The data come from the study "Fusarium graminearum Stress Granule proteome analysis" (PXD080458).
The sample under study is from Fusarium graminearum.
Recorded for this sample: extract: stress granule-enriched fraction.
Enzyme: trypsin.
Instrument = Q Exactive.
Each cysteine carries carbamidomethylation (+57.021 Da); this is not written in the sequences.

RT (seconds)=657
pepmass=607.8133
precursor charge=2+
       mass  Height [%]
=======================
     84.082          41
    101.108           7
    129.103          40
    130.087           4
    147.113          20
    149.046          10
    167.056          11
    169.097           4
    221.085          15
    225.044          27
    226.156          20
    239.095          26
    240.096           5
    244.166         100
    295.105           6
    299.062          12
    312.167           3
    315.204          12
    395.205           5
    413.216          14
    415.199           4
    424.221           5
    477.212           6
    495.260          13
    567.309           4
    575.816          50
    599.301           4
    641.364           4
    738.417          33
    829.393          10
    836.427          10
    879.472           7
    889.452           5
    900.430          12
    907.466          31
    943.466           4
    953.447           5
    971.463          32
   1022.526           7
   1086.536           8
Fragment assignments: 147.113 y1 +K | 244.166 y2 +P | 315.204 y3 +A | 641.364 y7 | 738.417 y8 +P | 1086.536 y12 | 477.212 b5 | 829.393 b9 | 415.199 b9^2 | 900.430 b10 +A | 971.463 b11 +A | 129.103 y1-H2O | 130.087 y1-NH3 | 226.156 y2-H2O | 1022.526 y12-CH4SO | 169.097 b2-NH3 | 312.167 b4-H2O | 413.216 b5-CH4SO | 836.427 b10-CH4SO | 907.466 b11-CH4SO | 953.447 b11-H2O | 101.108 a1 | 943.466 a11 | 575.816 prec-CH4SO^2 | 599.301 prec-NH3^2 | 424.221 int(PPSAA) | 495.260 int(PPSAAA) | 84.082 imm. K-NH3
Matches:
  KGGSM(ox)PPSAAAPK (0.99)
Monoisotopic mass: 1213.6125 Da; Precursor mass error: -0.4 ppm; Share of listed intensity explained: 79%; Bond coverage: 7 of 12; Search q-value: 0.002; From protein: End binding 1 protein (FUG_LOCUS103818, A0A1B0P444); Observed mass: 1213.612 Da